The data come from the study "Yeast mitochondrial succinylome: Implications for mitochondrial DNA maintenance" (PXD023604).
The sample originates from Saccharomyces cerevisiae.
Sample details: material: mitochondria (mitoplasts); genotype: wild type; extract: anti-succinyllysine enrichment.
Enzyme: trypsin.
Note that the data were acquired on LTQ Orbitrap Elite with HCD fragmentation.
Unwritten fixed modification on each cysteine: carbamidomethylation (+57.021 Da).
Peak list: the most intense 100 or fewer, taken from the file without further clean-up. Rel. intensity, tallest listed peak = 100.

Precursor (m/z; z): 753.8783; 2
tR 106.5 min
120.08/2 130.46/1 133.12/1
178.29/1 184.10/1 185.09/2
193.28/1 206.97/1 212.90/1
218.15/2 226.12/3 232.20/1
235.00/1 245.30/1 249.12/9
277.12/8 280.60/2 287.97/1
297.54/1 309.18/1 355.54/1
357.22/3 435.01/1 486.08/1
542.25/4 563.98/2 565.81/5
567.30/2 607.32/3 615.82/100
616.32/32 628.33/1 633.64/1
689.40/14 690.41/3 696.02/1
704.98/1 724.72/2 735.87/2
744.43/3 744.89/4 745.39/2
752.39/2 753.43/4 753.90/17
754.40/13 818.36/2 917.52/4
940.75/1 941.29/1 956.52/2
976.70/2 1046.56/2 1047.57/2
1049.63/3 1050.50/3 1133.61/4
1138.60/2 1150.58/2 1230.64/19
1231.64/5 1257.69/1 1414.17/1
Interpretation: FEPSEK(+100.02)PIFNAK - fairly confident, 90%
Monoisotopic mass: 1505.7402 Da
Error: +1.2 ppm
Source protein: ATP synthase subunit gamma, mitochondrial (ATP3, P38077)
Species: Saccharomyces cerevisiae
Observed mass: 1505.742 Da
Order not fixed by the main ion series: F1-E2, P7-N10, A11-K12
Fragment annotation: imm F at 120.08; int(PS) at 185.09; y2 at 218.15; a2 at 249.12; b2 at 277.12; int(PSEK(+100.02)) at 542.25; y9++ at 567.30; y10-NH3++ at 607.32; y10++ at 615.82; y10++ iso1 at 616.32; y6 at 689.40; int(PSEK(+100.02)PI) at 752.39; b6 at 818.36; y7 at 917.52; y8 at 1046.56; y8 iso1 at 1047.57; y9 at 1133.61; y10 at 1230.64; y10 iso1 at 1231.64